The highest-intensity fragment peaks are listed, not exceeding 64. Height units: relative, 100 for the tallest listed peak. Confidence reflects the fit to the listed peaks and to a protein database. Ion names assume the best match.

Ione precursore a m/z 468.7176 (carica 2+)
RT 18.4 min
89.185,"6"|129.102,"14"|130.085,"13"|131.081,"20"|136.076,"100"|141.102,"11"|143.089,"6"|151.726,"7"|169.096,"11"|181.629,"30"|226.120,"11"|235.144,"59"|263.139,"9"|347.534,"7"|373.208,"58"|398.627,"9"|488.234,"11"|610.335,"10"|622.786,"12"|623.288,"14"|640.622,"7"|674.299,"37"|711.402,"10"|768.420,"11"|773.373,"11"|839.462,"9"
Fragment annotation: 129.102 (y1-H2O), 130.085 (y1-NH3), 136.076 (Y immonium), 235.144 (a2), 263.139 (b2), 373.208 (y3), 488.234 (y4), 674.299 (y6), 773.373 (y7)
Likeliest peptide: YVADDPEK
Confidence in the match: 98%
Modifications: none
Error: -3.2 ppm
Matched intensity: 62%
Bonds covered: 4 of 7
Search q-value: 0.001
Observed mass: 935.421 Da

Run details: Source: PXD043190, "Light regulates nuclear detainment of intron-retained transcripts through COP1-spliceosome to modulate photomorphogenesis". Derived from Arabidopsis thaliana. Conditions of this sample: genotype: DCS2 overexpression (YFP tag); treatment: immunoprecipitation bait DCS2 (YFP tag). The digest was prepared with trypsin. Tandem mass spectra were obtained on Orbitrap Fusion by means of HCD fragmentation.